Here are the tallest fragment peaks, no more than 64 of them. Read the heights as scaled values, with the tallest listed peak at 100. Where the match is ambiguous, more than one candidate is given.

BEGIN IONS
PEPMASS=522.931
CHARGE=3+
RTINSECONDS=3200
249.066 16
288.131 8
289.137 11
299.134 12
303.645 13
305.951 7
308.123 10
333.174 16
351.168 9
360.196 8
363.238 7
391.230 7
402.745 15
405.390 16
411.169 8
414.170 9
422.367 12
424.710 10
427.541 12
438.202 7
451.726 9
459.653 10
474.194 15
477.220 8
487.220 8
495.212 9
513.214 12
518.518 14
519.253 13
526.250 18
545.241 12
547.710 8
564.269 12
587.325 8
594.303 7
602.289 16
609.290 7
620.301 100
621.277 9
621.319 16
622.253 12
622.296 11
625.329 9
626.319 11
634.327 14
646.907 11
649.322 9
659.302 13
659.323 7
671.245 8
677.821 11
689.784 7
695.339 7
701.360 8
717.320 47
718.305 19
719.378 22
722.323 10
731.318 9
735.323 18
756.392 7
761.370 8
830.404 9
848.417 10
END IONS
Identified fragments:
- 333.174: y3 +ADK
- 519.253: y4 +W
- 620.301: y5 +T
- 719.378: y6 +V
- 360.196: y6++
- 621.277: b6
- 735.323: b7 +N
- 848.417: b8 +L
- 602.289: y5-H2O
- 701.360: y6-H2O
- 717.320: b7-H2O
- 718.305: b7-NH3
- 830.404: b8-H2O
- 474.194: int TWAD
Proposed sequence: IYASGENLVTWADK (confidence 90%)
Mods: none; Molecular formula: C71H107N17O23; Monoisotopic mass: 1565.7726 Da; Share of listed intensity explained: 38%; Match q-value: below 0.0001; Order not fixed by the main ion series: I1-E6, A12-K14

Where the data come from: Sample from Flavobacterium johnsoniae. Proteins were proteolysed with trypsin. The instrument used was timsTOF Pro.